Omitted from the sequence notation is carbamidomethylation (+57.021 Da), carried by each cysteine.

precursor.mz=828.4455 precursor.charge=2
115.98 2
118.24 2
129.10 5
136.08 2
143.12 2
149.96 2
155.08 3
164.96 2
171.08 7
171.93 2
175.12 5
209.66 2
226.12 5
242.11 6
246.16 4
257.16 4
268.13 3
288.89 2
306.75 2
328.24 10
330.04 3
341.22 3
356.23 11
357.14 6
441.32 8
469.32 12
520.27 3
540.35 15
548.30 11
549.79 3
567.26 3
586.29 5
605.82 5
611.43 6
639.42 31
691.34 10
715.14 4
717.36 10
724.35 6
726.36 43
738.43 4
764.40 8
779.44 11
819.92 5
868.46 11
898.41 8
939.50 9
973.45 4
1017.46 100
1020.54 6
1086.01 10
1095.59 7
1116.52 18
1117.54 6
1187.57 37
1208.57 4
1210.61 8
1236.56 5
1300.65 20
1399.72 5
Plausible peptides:
1. KGAVIAVPNDTTNEAR (confidence 99%)
Mods: none | Elemental formula: C69H118N22O25 | Precursor mass error: +7.6 ppm | Explained intensity: 56% | From protein: Lipoprotein (ANACAC_03042, B0MHT0) | Position in protein: 126-141 | Taxon: Anaerostipes caccae | Measured neutral mass: 1654.876 Da
Assignments:
175.12: y1
246.16: y2
257.16: b3
328.24: a4
341.22: internal-GAVI
356.23: b4
441.32: a5
469.32: b5
540.35: b6
611.43: a7
639.42: b7
691.34: y6
764.40: y15^2
819.92: precursor-NH3^2
1017.46: y9
1116.52: y10
1187.57: y11
1300.65: y12
1399.72: y13

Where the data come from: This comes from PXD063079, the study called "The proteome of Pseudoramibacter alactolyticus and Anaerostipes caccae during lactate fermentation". The study covers Anaerostipes caccae and Pseudoramibacter alactolyticus. The proteins underwent trypsin digestion. Acquisition details: instrument Q Exactive, fragmentation HCD.